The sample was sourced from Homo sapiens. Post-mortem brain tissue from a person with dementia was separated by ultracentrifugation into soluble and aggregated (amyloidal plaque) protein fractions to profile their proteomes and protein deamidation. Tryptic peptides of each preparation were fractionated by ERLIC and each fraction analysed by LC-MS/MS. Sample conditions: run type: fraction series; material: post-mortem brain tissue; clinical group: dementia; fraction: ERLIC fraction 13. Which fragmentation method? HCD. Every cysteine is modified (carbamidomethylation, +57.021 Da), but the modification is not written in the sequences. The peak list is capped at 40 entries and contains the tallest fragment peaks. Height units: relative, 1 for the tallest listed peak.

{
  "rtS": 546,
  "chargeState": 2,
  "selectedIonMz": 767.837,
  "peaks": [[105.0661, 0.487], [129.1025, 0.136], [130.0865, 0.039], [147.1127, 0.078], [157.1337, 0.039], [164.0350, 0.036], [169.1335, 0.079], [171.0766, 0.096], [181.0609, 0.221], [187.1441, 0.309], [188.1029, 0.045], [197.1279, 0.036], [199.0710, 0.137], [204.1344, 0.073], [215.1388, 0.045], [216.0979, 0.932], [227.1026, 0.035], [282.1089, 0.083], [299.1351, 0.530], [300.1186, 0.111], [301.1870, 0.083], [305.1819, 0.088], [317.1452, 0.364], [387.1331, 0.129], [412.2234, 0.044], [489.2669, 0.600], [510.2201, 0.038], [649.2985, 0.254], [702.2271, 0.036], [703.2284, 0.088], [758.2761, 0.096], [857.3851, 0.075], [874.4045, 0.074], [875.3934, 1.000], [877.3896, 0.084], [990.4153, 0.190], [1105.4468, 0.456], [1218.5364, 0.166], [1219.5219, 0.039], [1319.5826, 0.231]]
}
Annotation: 147.1127 y1+, 305.1819 y3+, 489.2669 y5+, 649.2985 y6+, 875.3934 y8+, 990.4153 y9+, 1105.4468 y10+, 1218.5364 y11+, 1319.5826 y12+, 216.0979 b2+, 317.1452 b3+, 129.1025 y1-H2O+, 130.0865 y1-NH3+, 857.3851 y8-H2O+, 199.0710 b2-NH3+, 299.1351 b3-H2O+, 300.1186 b3-NH3+, 412.2234 b4-H2O+, 188.1029 a2+, 187.1441 internal TI-CO, 197.1279 internal TI-H2O, 215.1388 internal TI, 227.1026 internal PQ[+0.9840], 387.1331 internal PQ[+0.9840]C
Rank 1: SQTIDDPQ[+0.9840]CPSGTK
Probability: 99%
Lower-ranked matches: none close
Chemical formula: C61H99N17O27S; Taxon: Homo sapiens; Neutral mass: 1533.659 Da; Residues whose order the peaks leave open: S1-Q2, P7-Q8, P10-S11, G12-T13